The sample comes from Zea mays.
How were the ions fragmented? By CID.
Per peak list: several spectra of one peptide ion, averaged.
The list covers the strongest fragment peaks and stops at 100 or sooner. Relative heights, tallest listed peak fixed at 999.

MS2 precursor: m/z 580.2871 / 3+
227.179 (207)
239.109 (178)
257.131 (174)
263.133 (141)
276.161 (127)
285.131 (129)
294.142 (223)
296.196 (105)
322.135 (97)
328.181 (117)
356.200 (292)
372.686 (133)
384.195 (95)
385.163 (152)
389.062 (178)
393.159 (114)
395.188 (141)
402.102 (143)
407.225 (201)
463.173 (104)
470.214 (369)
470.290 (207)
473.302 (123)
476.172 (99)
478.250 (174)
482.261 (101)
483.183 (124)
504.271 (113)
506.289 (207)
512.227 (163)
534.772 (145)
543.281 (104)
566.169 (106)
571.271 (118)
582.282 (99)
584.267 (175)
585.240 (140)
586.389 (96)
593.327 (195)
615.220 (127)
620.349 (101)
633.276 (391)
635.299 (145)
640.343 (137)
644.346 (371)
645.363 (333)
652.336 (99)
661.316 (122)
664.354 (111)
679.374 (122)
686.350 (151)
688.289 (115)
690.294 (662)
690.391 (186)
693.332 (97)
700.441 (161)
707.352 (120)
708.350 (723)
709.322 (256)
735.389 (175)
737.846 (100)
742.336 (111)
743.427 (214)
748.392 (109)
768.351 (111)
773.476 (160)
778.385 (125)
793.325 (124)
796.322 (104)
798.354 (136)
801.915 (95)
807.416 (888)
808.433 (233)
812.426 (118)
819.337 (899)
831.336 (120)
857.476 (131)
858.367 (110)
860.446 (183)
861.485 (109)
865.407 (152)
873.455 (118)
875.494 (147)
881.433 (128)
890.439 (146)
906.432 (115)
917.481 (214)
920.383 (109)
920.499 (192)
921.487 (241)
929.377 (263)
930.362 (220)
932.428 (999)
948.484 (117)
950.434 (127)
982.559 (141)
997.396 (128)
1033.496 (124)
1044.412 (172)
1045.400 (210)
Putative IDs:
  HFGQYGEIVDSVIM[+15.9949]K	99%
Monoisotopic mass: 1737.8396 Da | Bonds covered: 11 of 14 | Order taken from the database: H1-F2, G3-Q4, M14-K15
Marked peaks: a2 at 257.131 | b2 at 285.131 | y2 at 294.142 | IVD internal at 328.181 | y3 at 407.225 | b4 at 470.214 | y4 at 506.289 | y5 at 593.327 | b5 at 633.276 | y11^2+ at 635.299 | y6-CH4SO at 644.346 | b6 at 690.294 | y6 at 708.350 | y7-CH4SO at 743.427 | y7 at 807.416 | b7 at 819.337 | y8 at 920.499 | b8 at 932.428